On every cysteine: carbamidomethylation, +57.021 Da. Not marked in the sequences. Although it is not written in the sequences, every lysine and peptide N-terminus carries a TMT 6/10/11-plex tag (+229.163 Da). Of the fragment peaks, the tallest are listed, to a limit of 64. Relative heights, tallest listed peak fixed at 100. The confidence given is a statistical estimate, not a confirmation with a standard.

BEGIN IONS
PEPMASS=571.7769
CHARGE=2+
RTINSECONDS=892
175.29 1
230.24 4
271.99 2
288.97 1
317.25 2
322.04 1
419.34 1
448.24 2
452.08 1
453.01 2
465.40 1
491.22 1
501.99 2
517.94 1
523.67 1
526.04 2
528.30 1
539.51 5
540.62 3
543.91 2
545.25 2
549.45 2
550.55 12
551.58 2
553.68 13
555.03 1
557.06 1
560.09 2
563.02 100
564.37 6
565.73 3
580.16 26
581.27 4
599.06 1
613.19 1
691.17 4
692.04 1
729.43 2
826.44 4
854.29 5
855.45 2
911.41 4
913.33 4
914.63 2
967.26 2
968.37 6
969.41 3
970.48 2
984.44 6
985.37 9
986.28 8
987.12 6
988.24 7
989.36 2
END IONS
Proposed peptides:
#1 SMDQYGGR | 99%
Molecular formula: C44[13C]4H76N13[15N]O16S | Calculated monoisotopic mass: 1141.5389 Da | Precursor error: +0.3 ppm | Share of listed intensity explained: 21% | Bonds covered: 7 of 7 | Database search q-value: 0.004 | Measured neutral mass: 1141.539 Da
Explained peaks: 271.99 (y3-NH3), 317.25 (b1), 448.24 (b2), 580.16 (y5), 581.27 (y5 isotope), 691.17 (b4), 692.04 (b4 isotope), 854.29 (b5), 855.45 (b5 isotope), 911.41 (b6), 968.37 (b7), 969.41 (b7 isotope)

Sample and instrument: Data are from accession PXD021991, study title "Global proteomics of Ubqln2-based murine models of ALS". The study's record names Homo sapiens and Mus musculus. Experimental condition: material: hippocampus; tmt channels: Ubqln2 knockout and wild type littermates mixed; method: TMT10-plex SPS-MS3, Orbitrap Fusion; fraction: 11. The peptides result from digestion with trypsin. Fragmentation mode: CID. Fragment tolerance: 0.5 m/z.